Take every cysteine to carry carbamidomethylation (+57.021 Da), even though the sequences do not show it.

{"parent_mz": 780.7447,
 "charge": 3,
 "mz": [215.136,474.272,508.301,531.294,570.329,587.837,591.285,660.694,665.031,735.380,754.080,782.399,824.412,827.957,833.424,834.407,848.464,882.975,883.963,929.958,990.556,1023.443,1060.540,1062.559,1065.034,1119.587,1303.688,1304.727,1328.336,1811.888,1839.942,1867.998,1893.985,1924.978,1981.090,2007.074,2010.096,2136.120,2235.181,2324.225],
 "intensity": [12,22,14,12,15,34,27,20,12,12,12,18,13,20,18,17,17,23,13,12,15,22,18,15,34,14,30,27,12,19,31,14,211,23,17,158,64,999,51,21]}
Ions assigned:
- b8, 848.464
- b9 2+ +V, 474.272
- b10 2+ +N, 531.294
- b11 2+ +L, 587.837
- b12 +E, 1303.688
- b16 2+, 882.975
- b17 +E, 1893.985
- b18 +I, 2007.074
- b19 +E, 2136.120
- b20 +V, 2235.181
Top candidate: VILGAHQEVNLEPHVQEIEVS
Assignment confidence: confident, 99%
Other contenders: none close
Mods: none; Elemental formula: C103H166N28O34; Monoisotopic mass: 2339.2121 Da; Mass error: +0.1 ppm; Protein match: Plasminogen (PLG, P00747); Organism: Homo sapiens; Measured neutral mass: 2339.212 Da

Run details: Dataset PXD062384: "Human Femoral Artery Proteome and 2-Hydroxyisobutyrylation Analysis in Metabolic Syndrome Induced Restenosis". Species of origin: Homo sapiens. The proteins underwent trypsin digestion. The instrument was timsTOF Pro. Charge deconvolution was applied to those fragments whose charge was readable.